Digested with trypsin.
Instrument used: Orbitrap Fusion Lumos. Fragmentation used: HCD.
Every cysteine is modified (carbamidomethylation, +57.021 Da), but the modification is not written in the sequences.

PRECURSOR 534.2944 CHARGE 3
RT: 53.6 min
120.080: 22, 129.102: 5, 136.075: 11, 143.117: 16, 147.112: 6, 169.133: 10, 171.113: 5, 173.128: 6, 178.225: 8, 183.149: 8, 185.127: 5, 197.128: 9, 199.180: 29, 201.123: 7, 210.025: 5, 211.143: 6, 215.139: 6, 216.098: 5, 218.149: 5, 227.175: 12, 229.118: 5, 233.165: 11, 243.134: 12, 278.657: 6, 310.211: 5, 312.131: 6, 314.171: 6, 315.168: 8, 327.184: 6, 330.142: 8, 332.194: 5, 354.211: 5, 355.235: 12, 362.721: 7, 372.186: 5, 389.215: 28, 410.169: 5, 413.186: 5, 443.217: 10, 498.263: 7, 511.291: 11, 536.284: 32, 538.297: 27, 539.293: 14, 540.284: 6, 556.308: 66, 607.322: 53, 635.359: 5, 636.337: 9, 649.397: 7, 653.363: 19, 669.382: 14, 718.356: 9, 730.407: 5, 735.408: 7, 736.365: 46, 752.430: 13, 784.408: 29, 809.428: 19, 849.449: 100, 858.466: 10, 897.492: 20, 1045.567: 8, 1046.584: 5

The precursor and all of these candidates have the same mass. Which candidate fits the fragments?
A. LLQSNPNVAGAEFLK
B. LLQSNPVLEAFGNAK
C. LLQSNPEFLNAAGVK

Answer: B
Looking at matched b and y ions, we get 7 for A, 14 for B and 6 for C.

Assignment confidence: 0.99
Peak assignments:
| m/z | ion |
|---|---|
| 849.449 | y(8) |
| 556.308 | b(5) |
| 607.322 | y(6) |
| 736.365 | y(7) |
| 536.284 | y(5) |
| 199.180 | a(2) |
| 389.215 | y(4) |
| 538.297 | b(5)-H2O |
| 120.080 | imm(F) |
| 653.363 | b(6) |
| 752.430 | b(7) |
| 355.235 | b(3) |
| 227.175 | b(2) |
| 243.134 | int. LE |
| 169.133 | int. PV-CO |
| 197.128 | int. PV |
| 718.356 | y(7)-H2O |
| 636.337 | b(6)-NH3 |
| 315.168 | y(3)-NH3 |
| 330.142 | int. QSN |
| 1045.567 | y(10) |
| 201.123 | y(2)-NH3 |
| 735.408 | b(7)-NH3 |
| 147.112 | y(1) |
| 314.171 | int. LEA |
| 215.139 | int. LE-CO |
| 312.131 | int. QSN-H2O |
| 129.102 | y(1)-H2O |
| 332.194 | y(3) |
| 216.098 | int. QS |
| 635.359 | b(6)-H2O |
| 218.149 | y(2) |
| 310.211 | int. PVL |
| 372.186 | y(4)-NH3 |